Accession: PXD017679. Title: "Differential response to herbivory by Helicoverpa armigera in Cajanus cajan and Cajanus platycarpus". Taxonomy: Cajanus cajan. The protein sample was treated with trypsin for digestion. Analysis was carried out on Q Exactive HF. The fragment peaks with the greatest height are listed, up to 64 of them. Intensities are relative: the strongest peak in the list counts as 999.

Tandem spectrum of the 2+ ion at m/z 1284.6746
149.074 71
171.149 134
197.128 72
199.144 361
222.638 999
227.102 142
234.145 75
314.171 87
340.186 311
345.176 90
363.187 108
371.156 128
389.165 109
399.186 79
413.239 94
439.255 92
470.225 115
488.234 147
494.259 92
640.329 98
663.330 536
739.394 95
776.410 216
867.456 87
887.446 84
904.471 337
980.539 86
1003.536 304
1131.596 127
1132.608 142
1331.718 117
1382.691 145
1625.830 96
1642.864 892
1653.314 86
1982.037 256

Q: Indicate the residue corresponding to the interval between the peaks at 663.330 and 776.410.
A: A difference of 113.080 is observed; it matches leucine or isoleucine (L/I), residue mass 113.084.

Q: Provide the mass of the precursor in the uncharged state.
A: In daltons, 2567.335, from (m/z − 1.00728) × 2.

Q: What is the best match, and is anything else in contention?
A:
1) VVVDSSPELPVDSIQVQISNVESK [confident, 99%]

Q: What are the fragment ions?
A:
171.149: a2
197.128: PV internal
199.144: b2
227.102: PE internal
234.145: y2
314.171: VVD internal
340.186: PEL internal
345.176: y3-H2O
363.187: y3
389.165: VDSS internal
399.186: PVDS internal
413.239: b4
439.255: ELPV internal
640.329: PVDSIQ internal
663.330: y6
776.410: y7
887.446: y8-NH3
904.471: y8
1003.536: y9
1131.596: y10
1132.608: y10+i
1331.718: y12
1625.830: y15-NH3
1642.864: y15
1982.037: y18

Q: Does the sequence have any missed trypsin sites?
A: It has none.

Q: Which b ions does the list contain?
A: b2 and b4.

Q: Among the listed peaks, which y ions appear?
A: y2, y3, y6, y7, y8, y9, y10, y12, y15 and y18.